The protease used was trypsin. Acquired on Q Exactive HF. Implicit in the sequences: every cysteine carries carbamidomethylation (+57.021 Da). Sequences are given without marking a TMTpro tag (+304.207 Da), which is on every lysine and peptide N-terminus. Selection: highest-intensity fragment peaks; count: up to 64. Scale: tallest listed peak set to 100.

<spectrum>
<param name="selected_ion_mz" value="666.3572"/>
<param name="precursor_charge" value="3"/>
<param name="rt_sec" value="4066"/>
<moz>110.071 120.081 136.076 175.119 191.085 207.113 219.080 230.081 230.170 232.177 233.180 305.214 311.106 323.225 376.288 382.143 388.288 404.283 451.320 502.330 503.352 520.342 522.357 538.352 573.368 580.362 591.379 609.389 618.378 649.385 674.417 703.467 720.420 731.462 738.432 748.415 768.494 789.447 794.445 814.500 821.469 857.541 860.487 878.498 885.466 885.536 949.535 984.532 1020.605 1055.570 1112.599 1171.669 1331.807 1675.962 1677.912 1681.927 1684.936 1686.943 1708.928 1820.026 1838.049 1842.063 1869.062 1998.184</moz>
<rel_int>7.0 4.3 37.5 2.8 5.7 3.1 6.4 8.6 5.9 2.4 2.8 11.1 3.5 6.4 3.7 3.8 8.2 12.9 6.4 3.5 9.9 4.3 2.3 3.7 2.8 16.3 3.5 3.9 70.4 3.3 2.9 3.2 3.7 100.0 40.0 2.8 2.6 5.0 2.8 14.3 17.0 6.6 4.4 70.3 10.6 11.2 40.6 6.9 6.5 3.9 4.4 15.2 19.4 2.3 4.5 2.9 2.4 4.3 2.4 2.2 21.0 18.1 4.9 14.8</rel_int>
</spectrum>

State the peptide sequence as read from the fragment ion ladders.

At charge 3+, a precursor m/z of 666.3572 gives a neutral mass of 1996.050 Da.

For the y series, read from the C-terminus and start from water plus a proton (19.018):
y2 580.362: +561.344 = possibly E + K(+304.21) (order not shown)
y4 738.432: +158.070 = possibly A + S, or G + T (order not shown)
y5 885.466: +147.034 = M(+15.99)
How far from the last y ion to MH+? 1111.59 = unidentified residues

b series, N-terminal end first, starting from the mass of a proton (1.007):
b1 404.283: +403.276 = V with the terminal +304.21
b2 503.352: +99.069 = V
b3 618.378: +115.026 = D
b4 731.462: +113.084 = L/I
b5 878.498: +147.036 = M(+15.99)
b6 949.535: +71.037 = A
b7 1112.599: +163.064 = Y

Sequence with mass gaps: VVDLM[+15.9949]AYM[+15.9949]<158.070><561.344>. L is written for L/I.

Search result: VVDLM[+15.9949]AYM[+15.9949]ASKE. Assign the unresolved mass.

Gap 158.070 -> AS (158.069)
Gap 561.344 -> K[+304.2071]E (561.345)
The peptide's calculated mass is 1996.051 Da.

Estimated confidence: confident, 99%
What each peak is:
731.46,b4
618.38,b3
878.50,b5
949.54,b6
738.43,y4
136.08,imm(Y)
821.47,y5-CH4SO
580.36,y2
814.50,b5-CH4SO
404.28,b1
885.54,b6-CH4SO
305.21,intact tag
885.47,y5
503.35,b2
984.53,y6-CH4SO
219.08,int M[+15.9949]A
191.09,int M[+15.9949]A-CO
1112.60,b7
860.49,b5-H2O
520.34,int SK
1055.57,y7-CH4SO
382.14,int M[+15.9949]AY
720.42,y4-H2O
376.29,a1
502.33,int SK-H2O
311.11,int YM[+15.9949]
591.38,int ASK
649.39,y3-H2O
703.47,a4
573.37,int ASK-H2O